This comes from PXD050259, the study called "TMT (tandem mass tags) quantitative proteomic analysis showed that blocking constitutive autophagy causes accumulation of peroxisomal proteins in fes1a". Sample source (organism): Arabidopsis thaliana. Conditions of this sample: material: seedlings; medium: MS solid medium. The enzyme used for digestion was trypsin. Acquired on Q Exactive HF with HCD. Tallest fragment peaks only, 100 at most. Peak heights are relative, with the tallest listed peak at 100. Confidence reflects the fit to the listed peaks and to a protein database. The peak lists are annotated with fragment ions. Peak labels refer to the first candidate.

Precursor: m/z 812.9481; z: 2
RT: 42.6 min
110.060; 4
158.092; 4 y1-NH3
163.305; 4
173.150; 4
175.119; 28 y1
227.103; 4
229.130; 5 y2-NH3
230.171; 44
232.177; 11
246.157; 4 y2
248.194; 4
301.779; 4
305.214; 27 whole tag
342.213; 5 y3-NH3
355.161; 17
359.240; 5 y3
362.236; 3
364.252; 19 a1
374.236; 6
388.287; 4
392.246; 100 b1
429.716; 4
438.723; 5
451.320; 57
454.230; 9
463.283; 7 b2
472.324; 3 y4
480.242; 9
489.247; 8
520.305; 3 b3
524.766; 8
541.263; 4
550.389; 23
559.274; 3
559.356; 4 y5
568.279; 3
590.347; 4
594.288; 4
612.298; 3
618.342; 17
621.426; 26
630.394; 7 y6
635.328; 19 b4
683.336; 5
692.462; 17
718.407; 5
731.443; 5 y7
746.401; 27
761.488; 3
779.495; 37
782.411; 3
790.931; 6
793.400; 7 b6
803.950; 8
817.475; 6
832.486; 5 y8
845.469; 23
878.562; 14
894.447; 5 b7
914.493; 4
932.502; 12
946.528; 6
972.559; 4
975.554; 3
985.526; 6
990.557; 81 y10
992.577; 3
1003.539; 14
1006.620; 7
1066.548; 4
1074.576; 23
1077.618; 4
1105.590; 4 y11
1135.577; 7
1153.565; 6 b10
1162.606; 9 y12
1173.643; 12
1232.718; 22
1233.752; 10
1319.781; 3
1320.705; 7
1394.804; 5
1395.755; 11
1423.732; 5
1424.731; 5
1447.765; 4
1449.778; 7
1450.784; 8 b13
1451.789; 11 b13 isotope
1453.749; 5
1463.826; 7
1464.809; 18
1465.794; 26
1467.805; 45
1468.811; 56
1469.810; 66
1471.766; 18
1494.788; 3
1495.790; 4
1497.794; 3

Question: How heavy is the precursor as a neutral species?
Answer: (m/z − 1.00728) × 2 = 1623.882 Da.

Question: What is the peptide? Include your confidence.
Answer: [+304.2071]-SAGDGTTTASILAR
Confidence in the match: 99%

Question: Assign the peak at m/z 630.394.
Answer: The peak at m/z 630.394 is assigned to y6, which represents the last 6 residues (ASILAR), charge 1+.